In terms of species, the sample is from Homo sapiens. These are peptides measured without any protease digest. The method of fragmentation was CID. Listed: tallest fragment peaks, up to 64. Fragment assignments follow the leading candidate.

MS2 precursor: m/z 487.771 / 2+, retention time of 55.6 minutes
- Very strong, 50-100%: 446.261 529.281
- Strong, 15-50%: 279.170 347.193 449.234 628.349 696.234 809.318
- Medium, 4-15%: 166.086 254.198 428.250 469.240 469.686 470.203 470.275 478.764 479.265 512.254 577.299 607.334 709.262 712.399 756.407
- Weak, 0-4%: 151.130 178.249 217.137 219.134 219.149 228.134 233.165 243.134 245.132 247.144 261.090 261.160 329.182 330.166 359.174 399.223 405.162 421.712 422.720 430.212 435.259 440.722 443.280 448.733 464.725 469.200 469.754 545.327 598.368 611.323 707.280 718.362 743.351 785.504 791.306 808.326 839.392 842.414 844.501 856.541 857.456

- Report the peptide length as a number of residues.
  The peptide is 9 residues long.

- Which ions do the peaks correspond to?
  219.134 y2 +TV, 347.193 y3 +Q, 446.261 y4 +V, 545.327 y5 +V, 245.132 b2 +LM, 359.174 b3 +N, 430.212 b4 +A, 529.281 b5 +V, 628.349 b6 +V, 756.407 b7 +Q, 857.456 b8 +T, 329.182 y3-H2O, 330.166 y3-NH3, 428.250 y4-H2O, 712.399 y7-H2O, 512.254 b5-NH3, 611.323 b6-NH3, 217.137 a2, 478.764 parent-H2O²⁺, 228.134 internal VQ, 479.265 parent-H2O²⁺+i

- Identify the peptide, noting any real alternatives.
  LMNAVVQTV
P(correct): 0.99

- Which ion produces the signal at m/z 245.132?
  The signal at m/z 245.132 corresponds to b2, namely the first 2 residues (LM), charge 1+.

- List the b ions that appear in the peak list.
  b2, b3, b4, b5, b6, b7 and b8.